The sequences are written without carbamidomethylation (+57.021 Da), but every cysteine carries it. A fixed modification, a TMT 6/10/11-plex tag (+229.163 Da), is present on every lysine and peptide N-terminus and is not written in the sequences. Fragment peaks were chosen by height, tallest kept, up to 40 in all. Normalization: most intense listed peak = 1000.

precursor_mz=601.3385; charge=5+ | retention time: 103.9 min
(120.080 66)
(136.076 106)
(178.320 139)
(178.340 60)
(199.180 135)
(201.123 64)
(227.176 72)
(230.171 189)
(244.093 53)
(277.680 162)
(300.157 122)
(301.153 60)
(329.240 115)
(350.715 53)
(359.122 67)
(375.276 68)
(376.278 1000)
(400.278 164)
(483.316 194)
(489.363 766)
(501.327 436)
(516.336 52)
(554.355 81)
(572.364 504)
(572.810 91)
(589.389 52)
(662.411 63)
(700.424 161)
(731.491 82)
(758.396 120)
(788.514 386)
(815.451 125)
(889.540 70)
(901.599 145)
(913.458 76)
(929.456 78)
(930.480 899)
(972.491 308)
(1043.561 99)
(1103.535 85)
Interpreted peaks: 376.278: y1 | 489.363: y2 | 731.491: y4 | 788.514: y5 | 901.599: y6 | 329.240: b1 | 400.278: b2 | 501.327: b3 | 572.364: b4 | 700.424: b5 | 815.451: b6 | 930.480: b7 | 1043.561: b8 | 483.316: b3-H2O | 554.355: b4-H2O | 913.458: b7-NH3 | 199.180: int. LI-CO | 227.176: int. LI | 244.093: int. QD | 300.157: int. IGE | 301.153: int. TAQ | 359.122: int. QDD | 230.171: whole tag
Candidates:
1) VATAQDDITGDGTTSNVLIIGELLK (99%)
Formula: C125[13C]8H226N30[15N]2O45 | Precursor error: -0.9 ppm | Explained intensity: 78% | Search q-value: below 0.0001 | Species: Homo sapiens | Residues whose order the peaks leave open: T9-I19, E22-L23

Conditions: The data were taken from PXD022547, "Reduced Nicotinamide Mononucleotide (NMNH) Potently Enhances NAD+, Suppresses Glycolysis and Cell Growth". The sample derives from Homo sapiens. Experimental condition: material: cultured cells. The peptides result from digestion with trypsin. MS instrument: Orbitrap Fusion Lumos | fragmentation: HCD.